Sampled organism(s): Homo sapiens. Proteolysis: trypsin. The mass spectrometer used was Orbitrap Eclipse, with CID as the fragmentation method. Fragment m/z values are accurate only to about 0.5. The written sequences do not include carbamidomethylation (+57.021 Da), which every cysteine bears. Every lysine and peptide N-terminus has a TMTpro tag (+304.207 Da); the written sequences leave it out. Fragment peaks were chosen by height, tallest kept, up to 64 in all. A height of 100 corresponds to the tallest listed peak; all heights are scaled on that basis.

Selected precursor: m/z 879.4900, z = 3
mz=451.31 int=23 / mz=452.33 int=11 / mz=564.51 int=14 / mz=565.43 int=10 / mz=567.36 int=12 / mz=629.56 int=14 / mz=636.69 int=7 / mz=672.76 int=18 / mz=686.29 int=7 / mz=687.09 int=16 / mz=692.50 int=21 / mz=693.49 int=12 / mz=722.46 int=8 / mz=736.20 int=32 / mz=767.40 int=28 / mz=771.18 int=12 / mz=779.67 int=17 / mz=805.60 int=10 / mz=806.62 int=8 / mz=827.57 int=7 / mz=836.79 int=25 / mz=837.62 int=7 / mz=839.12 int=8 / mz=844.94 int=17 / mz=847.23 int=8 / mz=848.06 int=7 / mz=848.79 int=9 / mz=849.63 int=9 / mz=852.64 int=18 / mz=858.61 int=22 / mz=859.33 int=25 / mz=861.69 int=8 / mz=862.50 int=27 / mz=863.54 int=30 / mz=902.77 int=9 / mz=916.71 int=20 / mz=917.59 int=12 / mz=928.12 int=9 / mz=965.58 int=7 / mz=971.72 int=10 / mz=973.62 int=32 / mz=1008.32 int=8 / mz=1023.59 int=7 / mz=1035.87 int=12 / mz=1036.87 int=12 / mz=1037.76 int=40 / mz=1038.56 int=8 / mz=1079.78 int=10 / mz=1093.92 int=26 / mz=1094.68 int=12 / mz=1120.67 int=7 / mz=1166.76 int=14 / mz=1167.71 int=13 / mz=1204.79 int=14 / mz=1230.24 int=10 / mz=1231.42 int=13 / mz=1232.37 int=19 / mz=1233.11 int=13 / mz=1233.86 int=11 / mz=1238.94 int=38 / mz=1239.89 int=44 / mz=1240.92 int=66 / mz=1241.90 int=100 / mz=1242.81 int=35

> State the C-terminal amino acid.
Lysine [K].

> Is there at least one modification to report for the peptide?
No, none.

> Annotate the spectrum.
y1 +K (451.31), y2 +L (564.51), y3 +Q (692.50), y4 +I (805.60), y5 +C (965.58), y6 +N (1079.78), y7 +S (1166.76), y12^2+ (1035.87), b2 +FD (567.36), b5^2+ +EKE (629.56), b6^2+ +N (686.29), b7^2+ +V (736.20), b8^2+ +S (779.67), b9^2+ +N (836.79), b10^2+ +C (916.71), b13^2+ +IQL (1093.92), b9-18^2+ (827.57), y3 isotope (693.49)

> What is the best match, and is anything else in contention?
FDEKENVSNCIQLK [0.99]

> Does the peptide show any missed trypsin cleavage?
1, located after K4.